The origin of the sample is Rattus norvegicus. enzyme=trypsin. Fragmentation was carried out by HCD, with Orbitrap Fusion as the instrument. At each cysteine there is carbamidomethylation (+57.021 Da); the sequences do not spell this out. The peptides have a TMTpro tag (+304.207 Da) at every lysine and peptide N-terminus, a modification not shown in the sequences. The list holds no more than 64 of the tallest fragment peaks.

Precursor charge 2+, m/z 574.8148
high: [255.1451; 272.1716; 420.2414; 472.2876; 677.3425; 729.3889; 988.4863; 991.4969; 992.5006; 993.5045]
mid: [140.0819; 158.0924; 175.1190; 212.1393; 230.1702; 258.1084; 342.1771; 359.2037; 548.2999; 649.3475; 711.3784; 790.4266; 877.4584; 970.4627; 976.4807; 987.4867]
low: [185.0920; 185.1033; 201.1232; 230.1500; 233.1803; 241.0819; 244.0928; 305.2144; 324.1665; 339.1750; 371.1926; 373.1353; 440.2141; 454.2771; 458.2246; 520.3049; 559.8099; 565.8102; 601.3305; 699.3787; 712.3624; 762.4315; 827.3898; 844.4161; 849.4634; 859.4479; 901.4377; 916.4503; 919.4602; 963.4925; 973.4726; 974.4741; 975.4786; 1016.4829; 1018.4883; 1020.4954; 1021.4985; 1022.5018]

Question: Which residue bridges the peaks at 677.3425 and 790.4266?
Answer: Measured gap 113.0841 versus residue mass 113.0841: a match to leucine or isoleucine (L/I).

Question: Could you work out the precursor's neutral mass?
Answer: By the relation M = (m/z − 1.00728) × 2, M is 1147.615 Da.

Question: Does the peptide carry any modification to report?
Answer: No, nothing to report.

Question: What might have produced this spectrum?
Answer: DQELSPR
Estimated probability: 99%
Other contenders: none

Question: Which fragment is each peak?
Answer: 158.0924 y1-NH3, 175.1190 y1, 185.0920 SP internal, 201.1232 LS internal, 255.1451 y2-NH3, 258.1084 QE internal, 272.1716 y2, 305.2144 cleaved tag, 342.1771 y3-NH3, 359.2037 y3, 371.1926 QEL internal, 420.2414 b1, 454.2771 y4-H2O, 458.2246 QELS internal, 472.2876 y4, 520.3049 a2, 548.2999 b2, 565.8102 prec-H2O++, 601.3305 y5, 649.3475 a3, 677.3425 b3, 711.3784 y6-H2O, 712.3624 y6-NH3, 729.3889 y6, 762.4315 a4, 790.4266 b4, 849.4634 a5, 859.4479 b5-H2O, 877.4584 b5